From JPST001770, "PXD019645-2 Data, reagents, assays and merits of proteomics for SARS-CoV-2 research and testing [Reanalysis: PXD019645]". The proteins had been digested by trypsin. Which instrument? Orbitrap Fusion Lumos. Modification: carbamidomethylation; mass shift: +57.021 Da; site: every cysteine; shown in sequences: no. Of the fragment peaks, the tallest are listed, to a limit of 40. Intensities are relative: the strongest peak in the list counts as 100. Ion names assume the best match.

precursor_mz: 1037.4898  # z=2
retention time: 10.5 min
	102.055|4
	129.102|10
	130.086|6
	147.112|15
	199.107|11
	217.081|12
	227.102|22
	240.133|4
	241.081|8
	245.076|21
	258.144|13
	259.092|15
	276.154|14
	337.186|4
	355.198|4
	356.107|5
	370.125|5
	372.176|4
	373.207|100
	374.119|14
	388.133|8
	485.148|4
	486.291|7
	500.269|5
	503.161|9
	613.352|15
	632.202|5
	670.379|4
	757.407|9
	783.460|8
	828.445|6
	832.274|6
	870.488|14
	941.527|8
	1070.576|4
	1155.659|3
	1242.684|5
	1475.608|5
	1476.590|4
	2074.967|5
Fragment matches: 147.11 -> y1 +K | 276.15 -> y2 +E | 373.21 -> y3 +P | 486.29 -> y4 +I | 1155.66 -> y10 | 1242.68 -> y11 +S | 245.08 -> b2 +DE | 374.12 -> b3 +E | 503.16 -> b4 +E | 632.20 -> b5 +E | 832.27 -> b7 +EA | 1475.61 -> b13 | 129.10 -> y1-18 | 130.09 -> y1-17 | 258.14 -> y2-18 | 355.20 -> y3-18 | 356.11 -> b3-18 | 485.15 -> b4-18 | 217.08 -> a2 | 199.11 -> int(PE-28) | 227.10 -> int(PE) | 241.08 -> int(EE-18) | 259.09 -> int(EE) | 370.13 -> int(EEE-18) | 372.18 -> int(EEL) | 388.13 -> int(EEE) | 500.27 -> int(LKEE) | 102.06 -> immonium E
First choice: DEEEEEASGLKEELIPEK [99%]
Mods: none
Elemental formula: C87H140N20O38
Calculated monoisotopic mass: 2072.9637 Da
Error: +0.6 ppm
Cleavages seen: 11 of 17
Neutral mass: 2072.965 Da